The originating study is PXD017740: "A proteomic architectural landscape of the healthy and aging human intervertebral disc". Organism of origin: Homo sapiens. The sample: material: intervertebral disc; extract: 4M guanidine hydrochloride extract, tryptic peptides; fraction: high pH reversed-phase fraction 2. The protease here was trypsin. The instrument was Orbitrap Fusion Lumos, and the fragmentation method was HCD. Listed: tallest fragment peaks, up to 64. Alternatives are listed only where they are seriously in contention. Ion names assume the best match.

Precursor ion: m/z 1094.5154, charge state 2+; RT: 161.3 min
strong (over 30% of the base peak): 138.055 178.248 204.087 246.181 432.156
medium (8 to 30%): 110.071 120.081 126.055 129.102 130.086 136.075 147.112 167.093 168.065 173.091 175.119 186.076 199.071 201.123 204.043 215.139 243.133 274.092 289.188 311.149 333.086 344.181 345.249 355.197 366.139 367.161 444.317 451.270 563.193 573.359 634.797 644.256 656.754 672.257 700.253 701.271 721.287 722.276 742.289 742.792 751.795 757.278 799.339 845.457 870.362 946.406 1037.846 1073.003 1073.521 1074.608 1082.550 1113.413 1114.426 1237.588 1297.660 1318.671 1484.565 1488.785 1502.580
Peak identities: 110.071 (imm H) | 129.102 (y1-H2O+) | 130.086 (y1-NH3+) | 147.112 (y1+) | 204.043 (b1+) | 246.181 (y2+) | 333.086 (b2+) | 344.181 (int(TLE)) | 345.249 (y3+) | 432.156 (b3+) | 444.317 (y4+) | 563.193 (b4+) | 573.359 (y5+) | 656.754 (b11-H2O++) | 672.257 (a5+) | 700.253 (b5+) | 701.271 (b12++) | 742.792 (b13-H2O++) | 751.795 (b13++) | 757.278 (b6+) | 799.339 (b14-H2O++) | 870.362 (b7+) | 1074.608 (y10+) | 1114.426 (b9+) | 1318.671 (y12+) | 1484.565 (b13-H2O+) | 1488.785 (y14+) | 1502.580 (b13+)
Leading candidate: [Carbamyl]-C[Carbamidomethyl]EVMHGIEDSEATLEVVVK (prob. 0.90)
Modifications: carbamylation on the N-terminus and carbamidomethylation on C1; Formula: C91H150N24O34S2; Precursor mass error: -1.2 ppm; Bond coverage: 15 of 18; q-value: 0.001; Taxon: Homo sapiens; Residues the ladder does not order: E8-D9, S10-A12